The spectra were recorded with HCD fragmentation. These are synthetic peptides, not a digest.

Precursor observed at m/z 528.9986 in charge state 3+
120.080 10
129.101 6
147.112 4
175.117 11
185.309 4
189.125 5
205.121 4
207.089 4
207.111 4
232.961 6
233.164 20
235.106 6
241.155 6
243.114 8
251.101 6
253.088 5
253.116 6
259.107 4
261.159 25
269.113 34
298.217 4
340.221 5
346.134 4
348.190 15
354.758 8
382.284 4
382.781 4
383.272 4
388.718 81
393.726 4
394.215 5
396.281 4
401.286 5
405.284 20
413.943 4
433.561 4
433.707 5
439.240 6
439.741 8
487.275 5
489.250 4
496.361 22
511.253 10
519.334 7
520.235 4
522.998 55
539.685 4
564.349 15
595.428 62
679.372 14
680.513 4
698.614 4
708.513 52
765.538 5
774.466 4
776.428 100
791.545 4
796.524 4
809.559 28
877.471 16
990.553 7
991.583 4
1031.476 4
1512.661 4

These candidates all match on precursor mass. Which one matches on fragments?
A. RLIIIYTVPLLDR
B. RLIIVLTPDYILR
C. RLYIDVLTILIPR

RLIIVLTPDYILR, labeled B.

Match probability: 0.99
Peak assignments: 175.117 y1, 298.217 b5++, 354.758 b6++, 383.272 b3, 388.718 y6++, 396.281 b7-H2O++, 401.286 y3, 405.284 b7++, 439.240 y7++, 487.275 y8-NH3++, 496.361 b4, 522.998 p-H2O+++, 564.349 y4, 595.428 b5, 679.372 y5, 680.513 a6, 708.513 b6, 776.428 y6, 791.545 b7-H2O, 809.559 b7, 877.471 y7, 990.553 y8